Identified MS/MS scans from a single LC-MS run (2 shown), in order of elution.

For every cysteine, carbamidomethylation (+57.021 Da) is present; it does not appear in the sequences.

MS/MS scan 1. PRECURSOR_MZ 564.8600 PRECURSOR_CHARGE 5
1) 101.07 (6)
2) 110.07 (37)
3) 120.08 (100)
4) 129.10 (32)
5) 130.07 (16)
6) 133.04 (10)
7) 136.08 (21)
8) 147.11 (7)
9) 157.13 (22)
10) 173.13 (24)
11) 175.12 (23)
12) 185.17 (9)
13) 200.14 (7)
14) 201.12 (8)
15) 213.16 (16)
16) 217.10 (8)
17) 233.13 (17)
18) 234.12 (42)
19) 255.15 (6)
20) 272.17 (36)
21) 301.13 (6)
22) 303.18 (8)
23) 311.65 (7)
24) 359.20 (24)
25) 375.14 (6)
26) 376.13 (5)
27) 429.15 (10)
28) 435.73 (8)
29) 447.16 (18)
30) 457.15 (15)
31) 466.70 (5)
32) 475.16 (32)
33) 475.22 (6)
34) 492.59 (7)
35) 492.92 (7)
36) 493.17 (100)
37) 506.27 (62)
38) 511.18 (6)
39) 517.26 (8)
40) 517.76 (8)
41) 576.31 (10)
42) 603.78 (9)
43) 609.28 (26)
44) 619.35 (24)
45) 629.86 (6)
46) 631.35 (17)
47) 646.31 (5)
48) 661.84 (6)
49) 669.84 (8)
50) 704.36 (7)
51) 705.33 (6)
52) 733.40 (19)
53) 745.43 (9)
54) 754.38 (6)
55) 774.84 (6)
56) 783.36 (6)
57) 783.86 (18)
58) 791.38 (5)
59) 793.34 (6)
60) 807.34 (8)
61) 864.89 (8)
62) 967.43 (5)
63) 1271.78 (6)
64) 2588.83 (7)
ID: NFFERDGQPYCEKDYHNLFSPR picked at isotope +1
Confidence: 85%
Bonds covered: 11 of 21
Taxon: Homo sapiens
Assigned peaks:
mz,ion
101.07,imm. Q
110.07,imm. H
120.08,imm. F
133.04,imm. C(cam)
136.08,imm. Y
175.12,y_1+
234.12,a_2+
255.15,y_2-NH3+
272.17,y_2+
301.13,int. YH
359.20,y_3+
435.73,y_7++
506.27,y_4+
517.26,y_8++
517.76,y_8++ M+1
609.28,y_14+++
619.35,y_5+
733.40,y_6+
774.84,y_12-NH3++
783.36,y_12++
783.86,y_12++ M+1
864.89,y_13++

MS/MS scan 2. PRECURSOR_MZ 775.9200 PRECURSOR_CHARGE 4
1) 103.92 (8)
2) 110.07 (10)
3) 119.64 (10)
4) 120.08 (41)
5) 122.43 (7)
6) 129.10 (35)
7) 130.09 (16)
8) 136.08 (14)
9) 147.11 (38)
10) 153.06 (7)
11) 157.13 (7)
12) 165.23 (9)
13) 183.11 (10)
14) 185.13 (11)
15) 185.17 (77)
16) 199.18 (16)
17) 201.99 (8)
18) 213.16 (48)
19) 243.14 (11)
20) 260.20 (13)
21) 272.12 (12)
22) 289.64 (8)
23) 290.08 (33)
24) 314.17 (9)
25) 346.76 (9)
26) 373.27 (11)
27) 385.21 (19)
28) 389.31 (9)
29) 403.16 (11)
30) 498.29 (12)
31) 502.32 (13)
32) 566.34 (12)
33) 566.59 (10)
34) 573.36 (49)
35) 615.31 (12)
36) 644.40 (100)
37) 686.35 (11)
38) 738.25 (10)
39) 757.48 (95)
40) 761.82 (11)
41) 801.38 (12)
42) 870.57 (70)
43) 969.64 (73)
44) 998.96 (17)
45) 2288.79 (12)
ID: VLCELADLQDKEVGDGTTSVVIIAAELLK picked at isotope +1
Confidence: 90%
Bonds covered: 11 of 28
Taxon: Homo sapiens
Assigned peaks:
mz,ion
129.10,y_1-H2O+
130.09,y_1-NH3+
147.11,y_1+
157.13,int. LA-CO
185.13,int. LA
185.17,a_2+
213.16,b_2+
243.14,int. EL
260.20,y_2+
272.12,int. VGD
290.08,int. CE
314.17,int. ELA
385.21,int. IAAE
502.32,y_4+
573.36,y_5+
644.40,y_6+
686.35,b_6+
757.48,y_7+
801.38,b_7+
870.57,y_8+
969.64,y_9+

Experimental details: This sample is of Homo sapiens origin. Sample conditions: material: peripheral blood mononuclear cells; treatment: inflammatory stimulation plus dexamethasone; extract: cytoplasmic proteins. Protein digestion was performed with trypsin. Peptide fragmentation: HCD.